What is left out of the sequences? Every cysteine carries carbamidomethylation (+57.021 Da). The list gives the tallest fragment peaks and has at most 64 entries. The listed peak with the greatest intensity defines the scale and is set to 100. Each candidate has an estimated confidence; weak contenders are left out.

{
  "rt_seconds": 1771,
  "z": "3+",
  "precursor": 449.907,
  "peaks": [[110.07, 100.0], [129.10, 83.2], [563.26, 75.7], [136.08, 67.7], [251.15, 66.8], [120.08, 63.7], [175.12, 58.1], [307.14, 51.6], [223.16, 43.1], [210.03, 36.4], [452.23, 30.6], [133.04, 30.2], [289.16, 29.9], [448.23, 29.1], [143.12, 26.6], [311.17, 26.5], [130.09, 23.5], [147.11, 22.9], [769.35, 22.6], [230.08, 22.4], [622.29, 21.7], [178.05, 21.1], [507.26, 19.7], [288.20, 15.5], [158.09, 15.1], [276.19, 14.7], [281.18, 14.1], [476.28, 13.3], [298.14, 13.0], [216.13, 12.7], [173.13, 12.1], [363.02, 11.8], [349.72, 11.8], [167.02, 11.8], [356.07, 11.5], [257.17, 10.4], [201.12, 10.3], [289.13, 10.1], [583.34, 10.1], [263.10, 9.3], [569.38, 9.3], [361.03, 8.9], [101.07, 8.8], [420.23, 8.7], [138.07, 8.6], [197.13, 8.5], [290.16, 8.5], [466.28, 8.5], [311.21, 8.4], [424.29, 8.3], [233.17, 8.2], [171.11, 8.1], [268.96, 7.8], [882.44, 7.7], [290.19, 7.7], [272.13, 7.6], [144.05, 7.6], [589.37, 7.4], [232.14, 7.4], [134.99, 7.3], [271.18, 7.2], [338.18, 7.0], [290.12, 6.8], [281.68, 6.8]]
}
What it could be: {"HLSKLFDSLCK": "very high"}
Modifications: only the fixed ones | Chemical formula: C60H98N16O17S | Bonds covered: 9 of 10 | Observed mass: 1346.699 Da | Residues the ladder does not order: H1-L2
Annotation: 110.07: immonium H; 129.10: y1-H2O+; 251.15: b2+; 120.08: immonium F; 307.14: y2+; 223.16: a2+; 133.04: immonium C(cam); 130.09: y1-NH3+; 147.11: y1+; 769.35: y6+; 622.29: y5+; 507.26: y4+; 281.18: b5-H2O++; 289.13: y2-H2O+; 420.23: y3+; 466.28: b4+; 882.44: y7+; 290.19: b5++; 338.18: b3+; 290.12: y2-NH3+

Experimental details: Species sampled: Homo sapiens. Sample conditions: material: ejaculated spermatozoa. Cleavage enzyme: trypsin. The fragmentation method was HCD.